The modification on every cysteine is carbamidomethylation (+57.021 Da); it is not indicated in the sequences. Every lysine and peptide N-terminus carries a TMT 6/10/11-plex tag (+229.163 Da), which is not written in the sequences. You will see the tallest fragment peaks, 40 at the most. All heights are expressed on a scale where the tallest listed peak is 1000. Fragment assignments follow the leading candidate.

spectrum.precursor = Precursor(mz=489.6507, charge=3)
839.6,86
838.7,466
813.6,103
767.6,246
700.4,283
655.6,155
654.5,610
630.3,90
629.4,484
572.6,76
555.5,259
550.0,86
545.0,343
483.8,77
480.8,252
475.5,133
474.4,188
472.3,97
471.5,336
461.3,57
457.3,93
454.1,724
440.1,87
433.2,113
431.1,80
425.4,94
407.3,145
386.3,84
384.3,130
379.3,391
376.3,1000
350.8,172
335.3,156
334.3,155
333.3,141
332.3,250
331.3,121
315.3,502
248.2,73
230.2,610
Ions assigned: y(3) +FGR (379.3) | y(5) +HL (629.4) | y(6) +A (700.4) | y(6)^2 (350.8) | y(7) +L (813.6) | y(7)^2 (407.3) | b(3) +LVL (555.5) | b(4) +V (654.5) | b(5) +L (767.6) | b(5)^2 (384.3) | b(6) +A (838.7) | b(8)^2 +HL (545.0) | a(1) or y(5)^2 (315.3) | parent-H2O^3 (483.8) | y(5) 13C (630.3) | b(4) 13C (655.6) | b(6) 13C (839.6)
Peptide candidates:
1. LVLVLAHLFGR (secure)
Theoretical neutral mass: 1465.9336 Da | Mass error: -2.3 ppm | Matched intensity: 48% | Protein: Probable ATP-dependent RNA helicase DDX60 (DDX60, Q8IY21) | Position in protein: 1483-1493 | Protein's organism: Homo sapiens | Residues whose order the peaks leave open: L1-L3, H7-L8, F9-R11

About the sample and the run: Material from Homo sapiens was analysed. Proteins were subjected to digestion with trypsin. Mass spectrometer: Orbitrap Fusion Lumos. Fragmentation method: CID. Fragment m/z values are accurate only to about 0.5.